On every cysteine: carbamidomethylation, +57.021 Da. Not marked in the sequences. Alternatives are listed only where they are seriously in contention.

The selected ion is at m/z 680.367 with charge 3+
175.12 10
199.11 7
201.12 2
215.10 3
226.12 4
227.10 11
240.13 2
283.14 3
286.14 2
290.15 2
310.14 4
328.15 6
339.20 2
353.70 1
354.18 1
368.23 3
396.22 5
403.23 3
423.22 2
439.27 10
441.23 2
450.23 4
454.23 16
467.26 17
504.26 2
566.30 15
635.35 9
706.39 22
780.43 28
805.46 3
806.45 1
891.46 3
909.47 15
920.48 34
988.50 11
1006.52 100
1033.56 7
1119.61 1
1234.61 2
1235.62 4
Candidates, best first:
* APQGLPAAVDIPETIYLDR | firm, 98%
Mods: none; Molecular formula: C92H147N23O29; Matched intensity: 95%; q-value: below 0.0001; Source protein: UBA domain-containing protein (SMACR_07551, A0A8S8ZZB0); Protein positions: 438-456; Organism: Sordaria macrospora; Precursor neutral mass: 2038.079 Da
Explained peaks:
175.12 10 y1
199.11 7 internal PE-CO
201.12 2 ?
215.10 3 internal VD
226.12 4 internal PQ
227.10 11 internal PE
240.13 2 internal PAA
283.14 3 internal PQG
286.14 2 internal AVD
290.15 2 y2
310.14 4 internal PET-H2O
328.15 6 internal PET
339.20 2 internal GLPA
353.70 1 ?
354.18 1 b4
368.23 3 ?
396.22 5 internal PQGL
403.23 3 y3
423.22 2 ?
439.27 10 a5
441.23 2 internal IPET
450.23 4 b5-NH3
454.23 16 internal PAAVD
467.26 17 b5
504.26 2 ?
566.30 15 y4
635.35 9 b7
706.39 22 b8
780.43 28 y6
805.46 3 b9
806.45 1 ?
891.46 3 y7-H2O
909.47 15 y7
920.48 34 b10
988.50 11 y8-H2O
1006.52 100 y8
1033.56 7 b11
1119.61 1 y9
1234.61 2 ?
1235.62 4 ?

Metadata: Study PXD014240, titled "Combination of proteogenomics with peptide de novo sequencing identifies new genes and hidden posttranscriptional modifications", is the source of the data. The biological source of the sample is Sordaria macrospora. Recorded for this sample: strain: R19027 (wild type); genotype: wild type; genome: PRJNA391581; material: mycelium; time: 7 days; medium: BMM liquid medium; method: trypsin digestion, pH 8. The digestion used trypsin.